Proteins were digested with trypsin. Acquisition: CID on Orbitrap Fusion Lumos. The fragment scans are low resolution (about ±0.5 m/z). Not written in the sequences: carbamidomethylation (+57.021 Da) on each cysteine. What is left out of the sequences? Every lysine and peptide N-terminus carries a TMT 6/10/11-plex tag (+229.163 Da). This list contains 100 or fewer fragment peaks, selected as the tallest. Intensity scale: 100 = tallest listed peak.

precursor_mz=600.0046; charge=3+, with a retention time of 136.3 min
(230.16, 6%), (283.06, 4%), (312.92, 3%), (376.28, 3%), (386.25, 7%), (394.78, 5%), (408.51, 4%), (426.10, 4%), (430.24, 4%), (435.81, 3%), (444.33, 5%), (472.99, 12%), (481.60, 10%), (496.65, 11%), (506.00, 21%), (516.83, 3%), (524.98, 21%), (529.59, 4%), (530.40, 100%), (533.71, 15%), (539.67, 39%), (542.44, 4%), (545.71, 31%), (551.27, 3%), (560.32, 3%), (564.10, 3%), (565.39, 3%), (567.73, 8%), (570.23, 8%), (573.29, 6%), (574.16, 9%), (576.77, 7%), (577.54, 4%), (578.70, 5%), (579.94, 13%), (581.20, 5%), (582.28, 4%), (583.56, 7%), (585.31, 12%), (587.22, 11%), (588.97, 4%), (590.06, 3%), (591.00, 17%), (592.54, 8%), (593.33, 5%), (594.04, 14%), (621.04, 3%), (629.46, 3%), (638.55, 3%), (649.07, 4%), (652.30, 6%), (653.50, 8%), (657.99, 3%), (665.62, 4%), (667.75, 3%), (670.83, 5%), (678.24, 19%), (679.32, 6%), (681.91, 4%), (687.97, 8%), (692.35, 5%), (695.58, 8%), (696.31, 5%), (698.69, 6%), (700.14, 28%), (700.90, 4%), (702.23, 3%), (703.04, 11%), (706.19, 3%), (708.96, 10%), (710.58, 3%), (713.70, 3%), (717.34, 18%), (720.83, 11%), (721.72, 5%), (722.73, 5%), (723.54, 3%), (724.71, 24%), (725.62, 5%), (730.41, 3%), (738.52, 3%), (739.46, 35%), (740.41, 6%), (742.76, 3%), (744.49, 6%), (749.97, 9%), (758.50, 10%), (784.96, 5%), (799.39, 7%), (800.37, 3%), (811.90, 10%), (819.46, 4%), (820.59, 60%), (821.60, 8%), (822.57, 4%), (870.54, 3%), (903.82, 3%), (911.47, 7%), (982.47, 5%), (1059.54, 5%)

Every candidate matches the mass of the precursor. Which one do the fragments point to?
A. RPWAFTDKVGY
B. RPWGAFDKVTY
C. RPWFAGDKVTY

The answer is RPWFAGDKVTY, option C. The counts of b and y ions that match are 8 for A, 10 for B and 14 for C.

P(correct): 0.99
Fragment assignments: 530.40 b7(2+) | 539.67 b10(3+) | 739.46 y4 | 700.14 b8-18(2+) | 506.00 b9(3+) | 594.04 prec-18(3+) | 472.99 b6(2+) | 758.50 b9(2+) | 708.96 b8(2+) | 386.25 b1 | 911.47 y6 | 740.41 y4 isotope | 982.47 y7 | 1059.54 b7 | 283.06 y2